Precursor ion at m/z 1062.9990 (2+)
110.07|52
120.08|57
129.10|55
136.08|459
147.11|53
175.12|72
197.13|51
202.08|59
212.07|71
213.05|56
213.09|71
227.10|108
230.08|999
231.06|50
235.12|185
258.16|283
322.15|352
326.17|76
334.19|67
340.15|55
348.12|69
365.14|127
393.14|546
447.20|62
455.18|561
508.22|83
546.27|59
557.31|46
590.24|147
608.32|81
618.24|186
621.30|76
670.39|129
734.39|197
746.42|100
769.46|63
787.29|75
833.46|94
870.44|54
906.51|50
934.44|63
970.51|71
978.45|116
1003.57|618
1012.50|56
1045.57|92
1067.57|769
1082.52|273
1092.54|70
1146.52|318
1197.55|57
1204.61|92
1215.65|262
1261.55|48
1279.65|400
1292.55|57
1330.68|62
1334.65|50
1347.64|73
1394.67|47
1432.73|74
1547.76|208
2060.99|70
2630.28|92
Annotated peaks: 175.12 (y1 +R), 322.15 (y2 +M(+15.99)), 508.22 (y4 +AD), 621.30 (y5 +L), 734.39 (y6 +L), 833.46 (y7 +V), 970.51 (y8 +H), 1067.57 (y9 +P), 1279.65 (y11 +PD), 1394.67 (y12 +D), 340.15 (b3 +(-17.03)-QID), 455.18 (b4 +D), 618.24 (b5 +Y), 1292.55 (b11), 258.16 (y2-CH4SO), 557.31 (y5-CH4SO), 670.39 (y6-CH4SO), 769.46 (y7-CH4SO), 906.51 (y8-CH4SO), 1003.57 (y9-CH4SO), 1215.65 (y11-CH4SO), 1330.68 (y12-CH4SO), 197.13 (a2), 590.24 (a5), 326.17 (int(LDP)), 334.19 (int(PHV)), 447.20 (int(PDPH)), 546.27 (int(PDPHV)), 110.07 (imm H), 136.08 (imm Y)
Matches:
#1 (-17.03)-QIDDYLDPDPHVLLADM(+15.99)R (0.99)
PTMs: cyclisation to pyroglutamate on the N-terminus and oxidation on M17 | Precursor error: +0.0 ppm | Measured neutral mass: 2123.983 Da

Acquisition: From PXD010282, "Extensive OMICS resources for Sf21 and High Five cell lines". Organisms in this study: Spodoptera frugiperda and Trichoplusia ni. Experimental condition: strain: Sf21; material: cells; extract: tryptic peptides, high pH reversed-phase prefractionated; method: MaxQuant Andromeda peak list, HCD FTMS. Protease: trypsin. Where isotope peaks gave a fragment's charge, it was converted to its singly charged m/z.